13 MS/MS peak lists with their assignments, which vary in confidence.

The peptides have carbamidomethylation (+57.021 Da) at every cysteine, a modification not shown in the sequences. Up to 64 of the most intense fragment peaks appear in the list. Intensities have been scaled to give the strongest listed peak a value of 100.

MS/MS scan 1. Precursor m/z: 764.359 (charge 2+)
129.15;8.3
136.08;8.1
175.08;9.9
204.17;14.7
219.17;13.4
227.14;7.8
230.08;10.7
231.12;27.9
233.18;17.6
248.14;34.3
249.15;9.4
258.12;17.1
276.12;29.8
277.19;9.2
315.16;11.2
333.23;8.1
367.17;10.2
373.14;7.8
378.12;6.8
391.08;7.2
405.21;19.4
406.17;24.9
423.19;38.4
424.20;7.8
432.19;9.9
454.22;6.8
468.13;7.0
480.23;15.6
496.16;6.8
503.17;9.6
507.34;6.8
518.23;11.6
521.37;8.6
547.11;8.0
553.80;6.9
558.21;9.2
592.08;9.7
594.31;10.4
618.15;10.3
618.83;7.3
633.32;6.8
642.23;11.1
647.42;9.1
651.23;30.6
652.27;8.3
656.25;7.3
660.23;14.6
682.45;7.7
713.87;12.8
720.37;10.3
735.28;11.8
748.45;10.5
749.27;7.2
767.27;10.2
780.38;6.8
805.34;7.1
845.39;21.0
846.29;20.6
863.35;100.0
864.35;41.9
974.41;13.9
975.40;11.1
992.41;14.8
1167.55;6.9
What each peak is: 129.15: y1-18 | 204.17: y2 | 248.14: a2 | 258.12: b2-18 | 276.12: b2 | 315.16: y3-18 | 333.23: y3 | 405.21: b3-18 | 406.17: b3-17 | 423.19: b3 | 424.20: b3 M+1 | 432.19: y8^2 | 480.23: y4 | 518.23: b4-18 | 594.31: y5 | 633.32: y6-18 | 651.23: y6 | 652.27: y6 M+1 | 845.39: y8-18 | 863.35: y8 | 864.35: y8 M+1 | 974.41: y9-18 | 992.41: y9 | 1167.55: a10
Proposed sequence: QFFIEPN[+0.9840]GNFEGK 90%
Modified residues: deamidation on N7; Matched intensity: 56%; Cleavages seen: 9 of 12

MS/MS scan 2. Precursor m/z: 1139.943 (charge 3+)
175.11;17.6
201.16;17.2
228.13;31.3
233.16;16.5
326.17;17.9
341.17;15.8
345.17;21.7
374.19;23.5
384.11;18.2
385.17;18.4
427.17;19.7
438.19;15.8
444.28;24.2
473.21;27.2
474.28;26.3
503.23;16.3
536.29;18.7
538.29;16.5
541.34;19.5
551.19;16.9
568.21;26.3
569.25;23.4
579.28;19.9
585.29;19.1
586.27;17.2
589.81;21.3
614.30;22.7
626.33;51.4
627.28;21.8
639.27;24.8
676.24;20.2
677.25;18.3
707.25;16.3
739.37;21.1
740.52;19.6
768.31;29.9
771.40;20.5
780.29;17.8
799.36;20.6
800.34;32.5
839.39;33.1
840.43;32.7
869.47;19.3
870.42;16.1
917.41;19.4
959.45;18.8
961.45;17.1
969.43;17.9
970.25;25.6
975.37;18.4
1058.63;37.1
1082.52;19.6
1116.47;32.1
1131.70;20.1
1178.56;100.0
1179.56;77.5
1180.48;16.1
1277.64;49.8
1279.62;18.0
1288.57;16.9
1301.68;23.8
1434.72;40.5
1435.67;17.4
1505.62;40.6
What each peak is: 228.13: b3-18 | 374.19: y4 | 503.23: y5 | 541.34: y10^2 | 585.29: b6-18 | 589.81: y11^2 | 614.30: y6-17 | 639.27: y12^2 or y19^3 | 768.31: y7 | 799.36: b8-18 | 800.34: b8-17 | 839.39: y8 | 959.45: a10 | 969.43: b10-18 | 1058.63: y21^2 | 1082.52: b11-18 | 1178.56: y11 | 1179.56: y11 M+1 | 1277.64: y12 | 1301.68: b13
Proposed sequence: GTSQQTDVVALNSSLALQVAGVVPLEAHQEGIGK via the M+1 peak 60%

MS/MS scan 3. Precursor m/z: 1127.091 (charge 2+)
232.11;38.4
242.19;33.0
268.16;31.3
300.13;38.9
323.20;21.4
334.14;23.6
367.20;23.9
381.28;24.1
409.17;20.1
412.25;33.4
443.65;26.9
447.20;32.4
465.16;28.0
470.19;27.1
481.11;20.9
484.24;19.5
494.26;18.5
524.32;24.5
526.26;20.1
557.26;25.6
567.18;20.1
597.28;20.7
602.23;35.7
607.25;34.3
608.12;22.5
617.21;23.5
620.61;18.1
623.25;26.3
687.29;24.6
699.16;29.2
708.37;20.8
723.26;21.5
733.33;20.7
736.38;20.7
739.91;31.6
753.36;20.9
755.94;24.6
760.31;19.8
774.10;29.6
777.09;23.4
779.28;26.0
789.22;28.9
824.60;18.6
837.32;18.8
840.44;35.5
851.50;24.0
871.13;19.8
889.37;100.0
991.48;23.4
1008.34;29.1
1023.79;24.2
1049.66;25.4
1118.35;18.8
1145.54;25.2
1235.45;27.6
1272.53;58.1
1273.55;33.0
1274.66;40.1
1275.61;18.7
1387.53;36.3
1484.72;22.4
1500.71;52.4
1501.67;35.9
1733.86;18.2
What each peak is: 232.11: y2 | 242.19: b2 | 470.19: b4 | 524.32: b5-17 | 607.25: y5 | 623.25: b6-17 | 736.38: b7-17 | 753.36: b7 | 889.37: y8 | 1118.35: precursor-18^2 | 1272.53: y12 | 1273.55: y12 M+1 | 1387.53: y13 | 1500.71: y14 | 1501.67: y14 M+1
Proposed sequence: QLMPAVILN[+0.9840]GVQVPANPYDGR 85%
Modified residues: deamidation on N9; Matched intensity: 31%; Cleavages seen: 8 of 20

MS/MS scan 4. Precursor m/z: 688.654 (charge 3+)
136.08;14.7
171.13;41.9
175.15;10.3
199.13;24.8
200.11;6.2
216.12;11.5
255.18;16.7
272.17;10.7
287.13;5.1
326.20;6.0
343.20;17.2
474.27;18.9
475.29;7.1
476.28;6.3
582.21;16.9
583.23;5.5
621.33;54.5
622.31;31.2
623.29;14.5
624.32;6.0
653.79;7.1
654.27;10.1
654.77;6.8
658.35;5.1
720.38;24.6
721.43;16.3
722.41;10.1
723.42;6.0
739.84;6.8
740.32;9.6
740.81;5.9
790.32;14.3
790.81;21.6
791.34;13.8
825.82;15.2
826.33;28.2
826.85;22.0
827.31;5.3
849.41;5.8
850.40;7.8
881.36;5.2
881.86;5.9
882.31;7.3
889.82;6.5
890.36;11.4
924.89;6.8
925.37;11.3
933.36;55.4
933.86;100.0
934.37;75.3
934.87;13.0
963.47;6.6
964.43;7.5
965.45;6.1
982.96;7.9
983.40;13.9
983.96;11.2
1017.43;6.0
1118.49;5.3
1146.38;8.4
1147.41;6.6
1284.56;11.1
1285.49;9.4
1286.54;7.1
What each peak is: 136.08: imm. Y | 171.13: a2 | 175.15: y1 | 199.13: b2 | 255.18: y2-17 | 272.17: y2 | 326.20: y3-17 | 343.20: y3 | 474.27: y4 | 475.29: y4 M+1 | 621.33: y5 | 720.38: y6 | 739.84: y13^2 | 790.81: y14^2 | 826.33: y15^2 | 849.41: y7 | 890.36: y16^2 | 933.86: y17^2 | 963.47: y8 | 983.40: y18^2 | 1284.56: y11 | 1285.49: y11 M+1
Proposed sequence: VVSQATGDGTYNEVFMAPR with a sodium ion in place of a proton (+21.982 Da); the site is not settled 90%

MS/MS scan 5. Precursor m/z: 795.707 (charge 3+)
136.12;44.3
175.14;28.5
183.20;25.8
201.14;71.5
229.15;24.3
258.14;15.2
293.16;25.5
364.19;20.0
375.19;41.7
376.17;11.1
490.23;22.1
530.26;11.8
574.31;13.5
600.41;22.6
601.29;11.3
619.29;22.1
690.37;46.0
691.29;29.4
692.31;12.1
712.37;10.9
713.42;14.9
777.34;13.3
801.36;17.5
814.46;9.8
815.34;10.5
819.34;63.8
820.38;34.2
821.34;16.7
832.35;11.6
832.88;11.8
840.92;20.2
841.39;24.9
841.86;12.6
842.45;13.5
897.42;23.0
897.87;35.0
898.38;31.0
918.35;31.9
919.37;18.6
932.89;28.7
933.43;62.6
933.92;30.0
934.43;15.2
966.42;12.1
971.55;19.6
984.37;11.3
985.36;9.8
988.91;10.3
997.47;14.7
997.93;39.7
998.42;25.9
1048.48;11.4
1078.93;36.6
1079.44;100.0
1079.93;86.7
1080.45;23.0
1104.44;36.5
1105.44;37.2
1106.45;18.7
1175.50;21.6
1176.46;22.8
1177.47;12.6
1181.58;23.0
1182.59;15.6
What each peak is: 136.12: imm. Y | 175.14: y1 | 201.14: a2 | 229.15: b2 | 364.19: a3 | 375.19: y3 | 376.17: y3 M+1 | 490.23: y4 | 574.31: b5-18 | 619.29: y5 | 690.37: y6 | 777.34: y14^2 | 801.36: y7-18 | 815.34: b7-18 | 819.34: y7 | 820.38: y7 M+1 | 840.92: y15^2 | 897.87: y16^2 | 918.35: y8 | 919.37: y8 M+1 | 933.43: y17^2 | 966.42: b8-18 | 984.37: b8 | 997.93: y18^2 | 1078.93: y19^2 | 1104.44: y10 | 1175.50: y11
Proposed sequence: EVYEALQELLAGEVEAEDAER and a sodium ion in place of a proton (+21.982 Da), position not fixed by the fragments 90%

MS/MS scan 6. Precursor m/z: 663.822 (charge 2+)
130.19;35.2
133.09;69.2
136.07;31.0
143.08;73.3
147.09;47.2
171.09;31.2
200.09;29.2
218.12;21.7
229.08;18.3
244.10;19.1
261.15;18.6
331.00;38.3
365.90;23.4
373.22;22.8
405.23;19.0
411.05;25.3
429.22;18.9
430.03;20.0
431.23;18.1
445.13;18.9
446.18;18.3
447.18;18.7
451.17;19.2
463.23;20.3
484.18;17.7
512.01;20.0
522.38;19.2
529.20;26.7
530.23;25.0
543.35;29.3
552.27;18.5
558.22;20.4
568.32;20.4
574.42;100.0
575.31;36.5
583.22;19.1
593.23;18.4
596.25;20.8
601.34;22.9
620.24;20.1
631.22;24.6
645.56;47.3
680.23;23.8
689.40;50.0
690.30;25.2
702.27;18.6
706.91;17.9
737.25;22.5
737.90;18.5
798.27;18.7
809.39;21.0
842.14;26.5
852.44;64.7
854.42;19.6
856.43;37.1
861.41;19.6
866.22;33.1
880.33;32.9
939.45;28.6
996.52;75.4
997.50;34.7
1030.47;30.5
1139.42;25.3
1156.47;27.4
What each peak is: none made
Proposed sequence: no reliable match

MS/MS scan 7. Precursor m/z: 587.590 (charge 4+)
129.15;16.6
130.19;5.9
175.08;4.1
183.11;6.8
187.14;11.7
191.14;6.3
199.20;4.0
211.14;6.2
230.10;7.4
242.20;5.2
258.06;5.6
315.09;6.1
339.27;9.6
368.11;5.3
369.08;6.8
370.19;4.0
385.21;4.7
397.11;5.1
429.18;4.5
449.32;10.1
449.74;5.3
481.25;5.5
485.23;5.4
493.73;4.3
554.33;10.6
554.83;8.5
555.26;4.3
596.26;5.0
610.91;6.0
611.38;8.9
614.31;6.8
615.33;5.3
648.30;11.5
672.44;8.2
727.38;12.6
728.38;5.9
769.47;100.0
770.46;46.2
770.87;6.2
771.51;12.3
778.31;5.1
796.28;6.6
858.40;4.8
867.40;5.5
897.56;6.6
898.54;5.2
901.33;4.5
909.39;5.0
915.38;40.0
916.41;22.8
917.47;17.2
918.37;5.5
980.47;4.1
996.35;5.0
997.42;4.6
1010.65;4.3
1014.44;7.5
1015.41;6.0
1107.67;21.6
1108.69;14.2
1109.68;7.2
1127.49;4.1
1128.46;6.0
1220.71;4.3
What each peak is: 175.08: y1 | 191.14: a2 | 385.21: y7^2 | 449.32: y8^2 or b4 | 554.33: y10^2 | 611.38: y11^2 | 672.44: y6 | 769.47: y7 | 770.46: y7 M+1 | 796.28: b7-18 | 897.56: y8 | 901.33: b8 | 996.35: b9-18 | 1010.65: y9 | 1014.44: b9 | 1015.41: b9 M+1 | 1107.67: y10 | 1108.69: y10 M+1 | 1127.49: b10 | 1220.71: y11
Proposed sequence: FADN[+0.9840]HIDSIILPLKPGTLLLR 75%

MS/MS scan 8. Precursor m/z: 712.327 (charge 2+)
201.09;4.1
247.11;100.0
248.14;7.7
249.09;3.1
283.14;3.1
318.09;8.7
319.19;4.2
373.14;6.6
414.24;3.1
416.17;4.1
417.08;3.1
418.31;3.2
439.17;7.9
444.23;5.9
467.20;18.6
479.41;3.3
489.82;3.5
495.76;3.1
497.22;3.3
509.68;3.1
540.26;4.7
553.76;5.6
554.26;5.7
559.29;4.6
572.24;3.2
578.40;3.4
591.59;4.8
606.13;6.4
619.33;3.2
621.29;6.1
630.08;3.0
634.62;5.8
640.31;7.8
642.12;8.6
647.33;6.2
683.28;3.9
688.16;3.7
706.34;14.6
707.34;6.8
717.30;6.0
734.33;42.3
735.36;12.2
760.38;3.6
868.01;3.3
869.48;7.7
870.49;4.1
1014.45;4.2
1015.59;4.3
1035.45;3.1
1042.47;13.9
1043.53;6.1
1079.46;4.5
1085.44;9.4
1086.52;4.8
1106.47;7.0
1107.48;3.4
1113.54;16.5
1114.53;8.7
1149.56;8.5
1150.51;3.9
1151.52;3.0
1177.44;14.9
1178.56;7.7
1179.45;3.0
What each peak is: 247.11: y2 | 318.09: y3 | 439.17: a5 | 467.20: b5 | 621.29: b7 | 706.34: a8 | 717.30: b8-17 | 734.33: b8 | 735.36: b8 M+1 | 1035.45: b11 | 1106.47: b12 | 1107.48: b12 M+1 | 1149.56: a13 | 1177.44: b13 | 1178.56: b13 M+1
Proposed sequence: ANSGHPGLPM[+15.9949]GAAPM 99%
Modified residues: oxidation on M10; Matched intensity: 51%; Cleavages seen: 6 of 14

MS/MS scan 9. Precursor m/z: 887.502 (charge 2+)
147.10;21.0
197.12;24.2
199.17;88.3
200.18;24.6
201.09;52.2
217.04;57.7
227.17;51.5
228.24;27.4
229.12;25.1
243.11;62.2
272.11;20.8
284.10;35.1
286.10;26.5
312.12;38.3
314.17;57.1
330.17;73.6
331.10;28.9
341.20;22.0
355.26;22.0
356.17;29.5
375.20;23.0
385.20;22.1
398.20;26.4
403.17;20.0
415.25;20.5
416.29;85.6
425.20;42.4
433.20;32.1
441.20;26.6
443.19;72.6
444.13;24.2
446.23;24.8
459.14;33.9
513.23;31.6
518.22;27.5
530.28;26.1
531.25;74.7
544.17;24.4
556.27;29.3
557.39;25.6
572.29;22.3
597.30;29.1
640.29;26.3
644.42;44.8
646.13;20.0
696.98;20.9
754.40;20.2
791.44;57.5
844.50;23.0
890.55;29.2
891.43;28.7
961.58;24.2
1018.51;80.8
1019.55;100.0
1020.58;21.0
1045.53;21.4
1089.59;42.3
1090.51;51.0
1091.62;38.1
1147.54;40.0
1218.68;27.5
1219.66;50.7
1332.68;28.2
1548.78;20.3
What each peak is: 147.10: y1 | 199.17: a2 | 227.17: b2 | 286.10: a3 | 314.17: b3 | 341.20: y3-18 | 398.20: y4-18 | 415.25: a4 | 416.29: y4 | 425.20: b4-18 | 443.19: b4 | 444.13: b4 M+1 | 446.23: y8^2 | 513.23: y5-18 | 531.25: y5 | 556.27: b5 | 644.42: y6 | 791.44: y7 | 890.55: y8 | 961.58: y9 | 1018.51: y10 | 1089.59: y11 | 1218.68: y12
Proposed sequence: LISELEAGAVFIN[+0.9840]GLVK 98%
Modified residues: deamidation on N13; Matched intensity: 43%; Cleavages seen: 13 of 16

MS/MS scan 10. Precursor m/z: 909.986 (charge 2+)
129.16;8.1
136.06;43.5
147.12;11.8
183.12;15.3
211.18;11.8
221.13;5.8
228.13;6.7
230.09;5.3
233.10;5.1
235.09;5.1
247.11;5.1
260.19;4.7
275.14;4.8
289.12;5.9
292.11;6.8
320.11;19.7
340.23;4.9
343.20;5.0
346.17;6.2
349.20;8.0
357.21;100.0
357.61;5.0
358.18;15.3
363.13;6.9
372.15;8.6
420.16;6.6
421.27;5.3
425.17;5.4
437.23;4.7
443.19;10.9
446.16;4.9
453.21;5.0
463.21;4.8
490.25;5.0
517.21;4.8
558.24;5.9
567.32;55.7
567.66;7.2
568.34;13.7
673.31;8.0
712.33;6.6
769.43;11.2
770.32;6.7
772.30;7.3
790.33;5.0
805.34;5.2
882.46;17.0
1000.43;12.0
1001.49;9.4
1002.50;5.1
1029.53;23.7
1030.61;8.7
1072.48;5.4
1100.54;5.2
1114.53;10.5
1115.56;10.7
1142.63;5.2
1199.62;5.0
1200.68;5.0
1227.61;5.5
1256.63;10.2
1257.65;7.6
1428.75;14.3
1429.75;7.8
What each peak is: 129.16: a2 or y1-18 | 136.06: imm. Y | 147.12: y1 | 260.19: y2 | 292.11: a3 | 320.11: b3 | 340.23: y3-17 | 357.21: y3 | 363.13: a4 | 420.16: a5 | 453.21: y4-17 | 567.32: y5 | 769.43: y7 | 770.32: y7 M+1 | 772.30: b9-18 | 790.33: b9 | 882.46: y8 | 1029.53: y9 | 1030.61: y9 M+1 | 1142.63: y10 | 1199.62: y11 | 1256.63: y12 | 1257.65: y12 M+1 | 1428.75: y14 | 1429.75: y14 M+1
Proposed sequence: VGYAGN[+0.9840]GGIFLSDPIPLK 95%
Modified residues: deamidation on N6; Matched intensity: 59%; Cleavages seen: 12 of 17

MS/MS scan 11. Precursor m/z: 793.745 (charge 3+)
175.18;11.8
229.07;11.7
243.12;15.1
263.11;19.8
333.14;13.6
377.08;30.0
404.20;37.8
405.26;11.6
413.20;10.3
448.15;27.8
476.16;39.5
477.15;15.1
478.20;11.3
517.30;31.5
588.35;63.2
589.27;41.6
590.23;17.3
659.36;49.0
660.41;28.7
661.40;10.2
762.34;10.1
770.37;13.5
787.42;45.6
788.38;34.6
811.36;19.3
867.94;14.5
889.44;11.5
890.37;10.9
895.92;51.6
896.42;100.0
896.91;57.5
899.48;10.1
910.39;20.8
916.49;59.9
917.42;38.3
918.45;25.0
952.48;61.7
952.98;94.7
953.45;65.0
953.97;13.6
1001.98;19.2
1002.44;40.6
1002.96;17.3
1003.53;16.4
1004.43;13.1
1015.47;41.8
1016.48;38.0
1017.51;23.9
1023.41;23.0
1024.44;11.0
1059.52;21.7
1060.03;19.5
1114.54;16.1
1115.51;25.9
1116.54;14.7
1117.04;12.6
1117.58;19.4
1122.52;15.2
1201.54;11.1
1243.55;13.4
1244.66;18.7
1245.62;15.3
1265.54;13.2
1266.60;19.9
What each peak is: none made
Proposed sequence: none found

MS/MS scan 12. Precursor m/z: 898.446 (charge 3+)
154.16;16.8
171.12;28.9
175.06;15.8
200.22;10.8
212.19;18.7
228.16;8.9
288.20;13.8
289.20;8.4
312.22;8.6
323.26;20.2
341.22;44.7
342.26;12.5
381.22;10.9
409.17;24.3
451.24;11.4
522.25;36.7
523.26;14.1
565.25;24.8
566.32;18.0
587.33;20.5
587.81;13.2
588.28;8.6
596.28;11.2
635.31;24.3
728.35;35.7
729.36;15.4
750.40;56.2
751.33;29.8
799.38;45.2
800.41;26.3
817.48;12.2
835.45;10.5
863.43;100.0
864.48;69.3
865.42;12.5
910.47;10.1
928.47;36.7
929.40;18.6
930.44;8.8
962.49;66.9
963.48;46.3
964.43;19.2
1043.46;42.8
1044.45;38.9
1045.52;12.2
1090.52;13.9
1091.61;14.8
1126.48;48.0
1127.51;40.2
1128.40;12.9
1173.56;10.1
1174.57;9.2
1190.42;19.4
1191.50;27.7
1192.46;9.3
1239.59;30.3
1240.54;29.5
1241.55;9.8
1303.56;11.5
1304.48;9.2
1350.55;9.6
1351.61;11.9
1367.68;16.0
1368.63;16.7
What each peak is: 175.06: y1 | 288.20: y2 | 409.17: b4 | 451.24: y3 | 522.25: b5 | 523.26: b5 M+1 | 565.25: y4 | 587.33: b11-18^2 | 596.28: b11^2 | 635.31: b6 | 728.35: y5 | 729.36: y5 M+1 | 750.40: b7 | 751.33: b7 M+1 | 799.38: y6 | 800.41: y6 M+1 | 863.43: b8 | 864.48: b8 M+1 | 910.47: y7-18 | 928.47: y7 | 929.40: y7 M+1 | 962.49: b9 | 963.48: b9 M+1 | 1043.46: y8 | 1090.52: b10 | 1173.56: b11-18 or y9-17 | 1190.42: y9 | 1191.50: b11 | 1192.46: b11 M+1 | 1303.56: y10 | 1304.48: y10 M+1
Proposed sequence: N[+0.9840]GVHIIDLVQTAQLM[+15.9949]DEAYNYIR 90%
Modified residues: deamidation on N1 and oxidation on M15; Matched intensity: 60%; Cleavages seen: 18 of 22

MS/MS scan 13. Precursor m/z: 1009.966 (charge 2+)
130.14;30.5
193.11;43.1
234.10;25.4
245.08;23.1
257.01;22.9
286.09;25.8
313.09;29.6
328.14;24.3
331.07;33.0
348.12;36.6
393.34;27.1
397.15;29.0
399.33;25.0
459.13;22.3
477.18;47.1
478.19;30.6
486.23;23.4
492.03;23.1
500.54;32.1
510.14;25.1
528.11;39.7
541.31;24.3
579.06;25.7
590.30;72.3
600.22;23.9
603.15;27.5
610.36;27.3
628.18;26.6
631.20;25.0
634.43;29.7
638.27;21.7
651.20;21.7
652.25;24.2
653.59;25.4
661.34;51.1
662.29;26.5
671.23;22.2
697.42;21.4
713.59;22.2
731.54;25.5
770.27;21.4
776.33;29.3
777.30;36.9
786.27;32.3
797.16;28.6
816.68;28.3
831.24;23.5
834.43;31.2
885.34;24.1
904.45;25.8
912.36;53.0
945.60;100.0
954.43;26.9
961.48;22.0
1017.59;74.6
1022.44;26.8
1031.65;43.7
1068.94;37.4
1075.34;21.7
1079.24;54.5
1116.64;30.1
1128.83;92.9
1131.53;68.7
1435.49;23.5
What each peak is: 234.10: y2 | 348.12: y3 | 459.13: y4-18 | 477.18: y4 | 590.30: y5 | 628.18: b6-18 | 661.34: y6 | 662.29: y6 M+1 | 1017.59: y9
Proposed sequence: DDGDNEELIDQLAIENSK via the M+1 peak 90%
Modified residues: none; Matched intensity: 18%; Cleavages seen: 6 of 17

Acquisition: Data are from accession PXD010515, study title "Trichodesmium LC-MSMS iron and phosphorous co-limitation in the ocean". Source species: Trichodesmium erythraeum IMS101. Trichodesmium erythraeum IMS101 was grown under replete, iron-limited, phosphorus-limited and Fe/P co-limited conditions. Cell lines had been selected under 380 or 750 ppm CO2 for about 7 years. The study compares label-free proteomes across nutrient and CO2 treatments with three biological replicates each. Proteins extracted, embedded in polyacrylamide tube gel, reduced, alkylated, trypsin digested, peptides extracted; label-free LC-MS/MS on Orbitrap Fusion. The sample: strain: IMS101. Cleaved with trypsin. Acquisition instrument: Orbitrap Fusion. Expect fragment mass errors of up to 0.5 m/z.